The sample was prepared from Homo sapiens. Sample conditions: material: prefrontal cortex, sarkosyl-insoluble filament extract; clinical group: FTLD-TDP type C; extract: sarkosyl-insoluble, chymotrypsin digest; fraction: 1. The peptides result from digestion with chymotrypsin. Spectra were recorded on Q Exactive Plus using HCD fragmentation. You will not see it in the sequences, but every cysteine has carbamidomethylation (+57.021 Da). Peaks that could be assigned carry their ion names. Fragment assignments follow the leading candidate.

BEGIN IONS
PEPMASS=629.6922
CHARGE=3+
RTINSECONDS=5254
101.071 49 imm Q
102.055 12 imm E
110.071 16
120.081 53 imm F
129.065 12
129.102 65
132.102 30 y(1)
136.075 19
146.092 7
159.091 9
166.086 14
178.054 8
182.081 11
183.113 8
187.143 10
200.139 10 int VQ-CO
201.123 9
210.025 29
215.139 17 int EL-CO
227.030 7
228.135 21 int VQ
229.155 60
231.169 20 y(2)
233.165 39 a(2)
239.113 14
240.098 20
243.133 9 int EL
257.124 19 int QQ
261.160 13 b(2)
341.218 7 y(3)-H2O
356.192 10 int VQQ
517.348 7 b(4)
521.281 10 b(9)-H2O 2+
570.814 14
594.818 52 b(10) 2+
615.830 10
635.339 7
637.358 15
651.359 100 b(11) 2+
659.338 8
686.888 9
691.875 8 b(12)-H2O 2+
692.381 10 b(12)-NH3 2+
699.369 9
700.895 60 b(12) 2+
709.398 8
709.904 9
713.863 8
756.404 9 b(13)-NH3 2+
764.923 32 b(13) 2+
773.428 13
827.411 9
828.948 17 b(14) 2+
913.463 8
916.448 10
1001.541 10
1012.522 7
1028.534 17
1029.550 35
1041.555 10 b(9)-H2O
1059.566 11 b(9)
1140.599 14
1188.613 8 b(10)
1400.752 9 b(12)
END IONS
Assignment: FLKKPSETQELVQQVL
P(correct): 99%
Modified residues: none | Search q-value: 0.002 | From protein: AP-2 complex subunit beta (AP2B1, P63010) | Taxon: Homo sapiens